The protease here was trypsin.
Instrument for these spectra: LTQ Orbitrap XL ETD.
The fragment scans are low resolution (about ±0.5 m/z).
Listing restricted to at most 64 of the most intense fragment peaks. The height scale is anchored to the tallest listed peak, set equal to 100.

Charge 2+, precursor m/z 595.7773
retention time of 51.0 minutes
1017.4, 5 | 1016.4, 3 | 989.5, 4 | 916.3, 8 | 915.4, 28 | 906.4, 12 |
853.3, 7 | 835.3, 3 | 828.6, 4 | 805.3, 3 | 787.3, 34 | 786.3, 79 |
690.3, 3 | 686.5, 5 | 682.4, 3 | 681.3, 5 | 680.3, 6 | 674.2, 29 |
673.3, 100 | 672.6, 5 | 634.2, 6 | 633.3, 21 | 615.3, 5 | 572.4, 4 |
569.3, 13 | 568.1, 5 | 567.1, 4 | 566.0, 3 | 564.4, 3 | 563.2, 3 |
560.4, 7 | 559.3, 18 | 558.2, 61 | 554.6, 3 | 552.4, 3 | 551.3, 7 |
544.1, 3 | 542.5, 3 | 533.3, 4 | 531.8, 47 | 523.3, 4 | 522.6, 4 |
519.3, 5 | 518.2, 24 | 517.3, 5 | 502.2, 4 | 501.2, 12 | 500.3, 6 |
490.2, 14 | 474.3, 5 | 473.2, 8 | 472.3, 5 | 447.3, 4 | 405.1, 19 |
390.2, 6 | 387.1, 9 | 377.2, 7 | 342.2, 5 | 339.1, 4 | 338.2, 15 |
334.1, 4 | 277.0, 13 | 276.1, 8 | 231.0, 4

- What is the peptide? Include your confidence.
  AGFELDGYYR [0.99]

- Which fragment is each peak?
  276.1 -> b3 | 338.2 -> y2 | 377.2 -> a4 | 387.1 -> b4-H2O | 405.1 -> b4 | 500.3 -> b5-H2O | 501.2 -> y3 | 502.2 -> y3 M+1 | 518.2 -> b5 | 519.3 -> b5 M+1 | 531.8 -> y8++ | 558.2 -> y4 | 559.3 -> y4 M+1 | 615.3 -> b6-H2O | 633.3 -> b6 | 634.2 -> b6 M+1 | 673.3 -> y5 | 674.2 -> y5 M+1 | 690.3 -> b7 | 786.3 -> y6 | 787.3 -> y6 M+1 | 835.3 -> b8-H2O | 853.3 -> b8 | 915.4 -> y7 | 916.3 -> y7 M+1 | 1016.4 -> b9